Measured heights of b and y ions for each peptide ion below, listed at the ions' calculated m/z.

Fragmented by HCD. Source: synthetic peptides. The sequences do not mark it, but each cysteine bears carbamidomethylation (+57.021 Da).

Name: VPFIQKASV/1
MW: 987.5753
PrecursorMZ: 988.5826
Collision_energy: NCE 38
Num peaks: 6
197.128 98 b2
344.197 100 b3
404.250 26 y4
457.281 34 b4
585.340 11 b5
784.472 10 b7

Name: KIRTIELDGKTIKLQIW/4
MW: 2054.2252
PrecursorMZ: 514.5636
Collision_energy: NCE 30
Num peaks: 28
205.097 100 y1
242.186 2 b2
306.713 3 b5++
318.181 16 y2
371.235 9 b6++
427.777 14 b7++
485.290 33 b8++
513.801 5 b9++
537.338 15 b14+++
543.837 9 y9++
577.848 17 b10++
580.024 19 b15+++
617.719 21 b16+++
628.372 9 b11++
643.051 5 y16+++
657.893 8 y11++
684.914 6 b12++
687.419 10 y5
722.414 5 y12++
741.462 10 b6
748.962 5 b13++
800.503 8 y6
805.504 13 b14++
854.546 5 b7
869.533 11 b15++
901.551 6 y7
969.573 11 b8
1026.594 4 b9

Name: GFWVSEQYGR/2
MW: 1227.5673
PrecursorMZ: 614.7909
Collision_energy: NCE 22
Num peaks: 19
175.119 2 y1
205.097 7 b2
232.140 7 y2
391.176 53 b3
395.204 9 y3
419.706 1 y7++
490.245 18 b4
512.746 57 y8++
523.262 10 y4
577.277 6 b5
586.280 1 y9++
652.305 16 y5
706.320 2 b6
739.337 100 y6
834.378 2 b7
838.405 51 y7
997.441 2 b8
1024.485 15 y8
1054.463 1 b9

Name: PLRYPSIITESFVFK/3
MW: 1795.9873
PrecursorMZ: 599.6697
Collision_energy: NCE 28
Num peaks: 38
147.113 4 y1
197.128 1 y3++
211.144 1 b2
265.658 1 b4++
294.181 12 y2
314.179 2 y5++
314.184 2 b5++
357.700 21 b6++
367.245 2 b3
393.250 6 y3
414.242 25 b7++
429.224 8 y7++
470.784 14 b8++
485.766 7 y8++
521.308 7 b9++
530.309 3 b4
540.318 4 y4
585.824 2 y10++
585.830 2 b10++
627.350 22 y5
627.361 22 b5
629.346 3 b11++
702.880 1 b12++
714.393 35 b6
752.414 1 b13++
756.393 32 y6
793.932 5 y13++
827.477 90 b7
850.475 6 y14++
857.440 100 y7
940.561 14 b8
970.524 33 y8
1041.609 1 b9
1083.609 3 y9
1170.641 1 y10
1170.652 1 b10
1257.684 1 b11
1404.752 1 b12

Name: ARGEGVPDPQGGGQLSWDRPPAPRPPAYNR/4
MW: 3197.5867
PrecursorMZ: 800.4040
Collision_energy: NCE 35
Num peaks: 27
175.119 11 y1
228.146 4 b2
359.188 2 y6++
391.693 1 b8++
414.210 7 b4
464.593 36 y12+++
471.231 4 b5
485.764 2 y8++
561.270 1 b12++
569.809 1 y10++
570.299 23 b6
618.336 20 y11++
667.352 3 b7
696.386 13 y12++
717.368 15 y6
731.375 3 y20+++
782.379 100 b8
806.412 82 y22+++
828.083 3 b24+++
877.105 6 y24+++
879.432 2 b9
890.456 3 y15++
982.472 2 b19++
1007.490 2 b10
1079.525 2 b21++
1096.559 3 y20++
1807.836 3 b18

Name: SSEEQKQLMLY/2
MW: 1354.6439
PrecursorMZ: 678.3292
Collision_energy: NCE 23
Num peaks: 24
175.071 4 b2
182.081 26 y1
295.165 70 y2
304.114 4 b3
409.188 3 b7++
426.206 11 y3
433.157 7 b4
465.730 27 b8++
526.776 1 y8++
531.250 53 b9++
539.290 2 y4
561.215 13 b5
587.792 42 b10++
591.297 3 y9++
667.348 2 y5
689.310 4 b6
795.443 9 y6
817.369 11 b7
923.502 7 y7
930.453 43 b8
1052.544 7 y8
1061.493 100 b9
1174.577 19 b10
1181.587 2 y9

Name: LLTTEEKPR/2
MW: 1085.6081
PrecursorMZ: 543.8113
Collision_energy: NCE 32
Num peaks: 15
175.119 2 y1
227.175 26 b2
272.172 9 y2
328.223 4 b3
329.680 2 y5++
380.203 11 y6++
400.267 10 y3
430.727 41 y7++
487.269 18 y8++
529.309 16 y4
558.313 1 b5
658.352 23 y5
759.400 35 y6
860.447 100 y7
973.531 9 y8

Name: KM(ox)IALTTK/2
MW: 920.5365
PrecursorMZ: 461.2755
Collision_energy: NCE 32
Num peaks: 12
147.113 100 y1
248.160 44 y2
276.138 14 b2
349.208 41 y3
389.222 9 b3
460.259 14 b4
462.292 15 y4
533.329 39 y5
573.343 16 b5
674.391 10 b6
775.438 11 b7
793.449 57 y7

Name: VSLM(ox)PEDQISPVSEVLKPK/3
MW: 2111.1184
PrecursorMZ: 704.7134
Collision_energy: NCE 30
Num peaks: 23
147.113 21 y1
187.108 17 b2
244.166 42 y2
300.192 12 b3
372.261 15 y3
447.227 34 b4
485.345 8 y4
498.808 48 y9++
542.324 20 y10++
673.323 6 b6
713.456 6 y6
720.409 6 y13++
788.349 8 b7
800.488 34 y7
833.457 100 y15++
906.974 15 y16++
916.408 27 b8
963.516 6 y17++
996.609 59 y9
1029.492 6 b9
1083.641 35 y10
1116.524 6 b10
1196.725 7 y11

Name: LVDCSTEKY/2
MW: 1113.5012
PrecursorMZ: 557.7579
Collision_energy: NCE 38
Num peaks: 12
182.081 17 y1
213.160 46 b2
310.176 100 y2
328.187 15 b3
394.168 2 y6++
439.219 23 y3
488.217 1 b4
540.266 21 y4
627.298 25 y5
787.329 32 y6
902.356 81 y7
1001.424 26 y8

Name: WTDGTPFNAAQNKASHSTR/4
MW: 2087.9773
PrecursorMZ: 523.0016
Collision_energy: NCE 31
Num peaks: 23
175.119 23 y1
276.167 6 y2
288.134 8 b2
363.199 16 y3
367.192 10 y10+++
393.714 7 y7++
428.885 5 y12+++
450.736 11 y8++
500.258 14 y4
510.259 94 y14+++
514.765 37 y9++
550.284 60 y10++
561.230 8 b5
585.802 56 y11++
587.290 30 y5
642.824 97 y12++
658.327 43 y6
716.358 41 y13++
764.884 100 y14++
805.352 8 b7
843.919 9 y16++
900.465 12 y8
1028.523 7 y9